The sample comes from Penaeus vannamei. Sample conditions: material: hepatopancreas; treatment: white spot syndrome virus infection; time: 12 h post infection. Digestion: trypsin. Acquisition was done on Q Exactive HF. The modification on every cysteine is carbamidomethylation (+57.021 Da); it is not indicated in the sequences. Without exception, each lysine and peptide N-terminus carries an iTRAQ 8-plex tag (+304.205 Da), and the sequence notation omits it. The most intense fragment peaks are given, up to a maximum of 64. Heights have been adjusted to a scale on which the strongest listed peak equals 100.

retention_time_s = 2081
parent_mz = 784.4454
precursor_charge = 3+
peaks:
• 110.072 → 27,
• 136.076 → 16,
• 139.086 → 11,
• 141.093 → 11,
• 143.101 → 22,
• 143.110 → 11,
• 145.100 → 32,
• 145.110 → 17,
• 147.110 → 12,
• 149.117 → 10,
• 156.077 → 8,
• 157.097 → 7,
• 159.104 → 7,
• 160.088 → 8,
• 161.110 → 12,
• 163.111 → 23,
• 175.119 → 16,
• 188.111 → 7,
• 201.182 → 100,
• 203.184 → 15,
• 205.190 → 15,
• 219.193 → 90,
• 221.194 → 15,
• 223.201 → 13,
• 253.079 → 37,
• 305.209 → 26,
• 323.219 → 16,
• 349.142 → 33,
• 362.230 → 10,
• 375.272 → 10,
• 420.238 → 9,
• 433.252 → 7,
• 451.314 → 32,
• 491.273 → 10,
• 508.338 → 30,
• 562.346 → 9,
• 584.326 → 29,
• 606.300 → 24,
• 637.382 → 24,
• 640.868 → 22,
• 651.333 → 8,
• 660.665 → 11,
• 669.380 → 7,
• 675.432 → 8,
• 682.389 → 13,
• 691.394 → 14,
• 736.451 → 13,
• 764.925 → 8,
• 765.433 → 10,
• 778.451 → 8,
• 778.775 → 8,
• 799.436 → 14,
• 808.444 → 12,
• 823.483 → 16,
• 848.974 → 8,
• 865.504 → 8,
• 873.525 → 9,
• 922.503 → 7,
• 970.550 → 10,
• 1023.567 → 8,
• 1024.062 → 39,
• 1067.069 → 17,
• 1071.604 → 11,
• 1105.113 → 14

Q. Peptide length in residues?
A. It has 13 residues.

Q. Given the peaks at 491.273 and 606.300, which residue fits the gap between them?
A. The step is 115.027; aspartate (D) has residue mass 115.027 and matches it.

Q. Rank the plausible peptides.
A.
  GEDKEITFSVEGK | near certain, 99%

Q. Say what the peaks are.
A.
451.314	y1
508.338	y2
584.326	b5(2+)
606.300	b3
637.382	y3
640.868	b6(2+)
823.483	y5
799.436	b9-H2O(2+)
691.394	b7(2+)
682.389	b7-H2O(2+)
736.451	y4
808.444	b9(2+)
1071.604	y7
765.433	b8(2+)+i
970.550	y6
362.230	b1
491.273	b2
873.525	y10(2+)
778.451	p-H2O(3+)
848.974	b10-H2O(2+)
764.925	b8(2+)
675.432	int(KEI)
778.775	p-NH3(3+)
922.503	b11(2+)

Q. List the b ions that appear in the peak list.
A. b1, b2, b3, b5, b6, b7, b8, b9 and b11.

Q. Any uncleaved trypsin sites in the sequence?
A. Yes; the enzyme missed 1, after K4.

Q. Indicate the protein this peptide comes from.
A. Beta-1,3-glucan-binding protein (C7M84_011248, A0A3R7NYM7), residues 593 to 605; the same sequence is also encoded elsewhere (other genes: 1).